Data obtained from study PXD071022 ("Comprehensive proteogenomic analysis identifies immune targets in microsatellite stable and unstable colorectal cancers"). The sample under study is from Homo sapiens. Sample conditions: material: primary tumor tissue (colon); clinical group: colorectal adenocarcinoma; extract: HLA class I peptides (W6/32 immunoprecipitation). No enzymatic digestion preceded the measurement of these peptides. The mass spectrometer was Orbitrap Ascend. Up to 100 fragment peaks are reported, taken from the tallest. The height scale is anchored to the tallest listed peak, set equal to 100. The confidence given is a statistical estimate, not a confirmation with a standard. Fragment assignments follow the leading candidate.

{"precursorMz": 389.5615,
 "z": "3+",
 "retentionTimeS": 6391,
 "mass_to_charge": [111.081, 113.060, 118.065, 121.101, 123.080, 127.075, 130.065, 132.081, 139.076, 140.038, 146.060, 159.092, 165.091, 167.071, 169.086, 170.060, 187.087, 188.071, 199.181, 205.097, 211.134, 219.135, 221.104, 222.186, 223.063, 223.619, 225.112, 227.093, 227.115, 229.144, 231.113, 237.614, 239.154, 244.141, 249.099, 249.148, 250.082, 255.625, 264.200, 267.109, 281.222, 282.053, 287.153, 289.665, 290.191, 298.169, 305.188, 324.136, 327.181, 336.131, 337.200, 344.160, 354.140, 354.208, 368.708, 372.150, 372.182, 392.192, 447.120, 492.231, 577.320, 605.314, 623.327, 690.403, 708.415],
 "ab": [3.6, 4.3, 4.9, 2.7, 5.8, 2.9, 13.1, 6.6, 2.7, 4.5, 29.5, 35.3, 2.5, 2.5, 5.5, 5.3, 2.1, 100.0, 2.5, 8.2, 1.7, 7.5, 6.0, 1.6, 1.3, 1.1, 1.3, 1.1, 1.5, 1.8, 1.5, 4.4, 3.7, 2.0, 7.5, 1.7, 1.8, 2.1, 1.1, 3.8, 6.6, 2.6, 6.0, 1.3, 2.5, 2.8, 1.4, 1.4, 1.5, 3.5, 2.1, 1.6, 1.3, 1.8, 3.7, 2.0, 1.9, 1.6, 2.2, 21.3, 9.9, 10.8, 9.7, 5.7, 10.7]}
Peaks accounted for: {"205.097": "y1", "267.109": "b2", "354.140": "b3", "255.625": "b4^2", "623.327": "b5", "368.708": "b6^2", "187.087": "y1-H2O", "249.099": "b2-H2O", "336.131": "b3-H2O", "492.231": "b4-H2O", "605.314": "b5-H2O", "159.092": "imm. W"}
Possible sequences:
  EHSRLLLLW | 99%
PTMs: none | Precursor error: +1.6 ppm | Intensity explained: 26% | Bond coverage: 6 of 8 | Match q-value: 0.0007 | Protein: Rootletin (CROCC, Q5TZA2) | Position in protein: 292-300 | Species: Homo sapiens | Measured neutral mass: 1165.663 Da | Order not shown by the fragments: E1-H2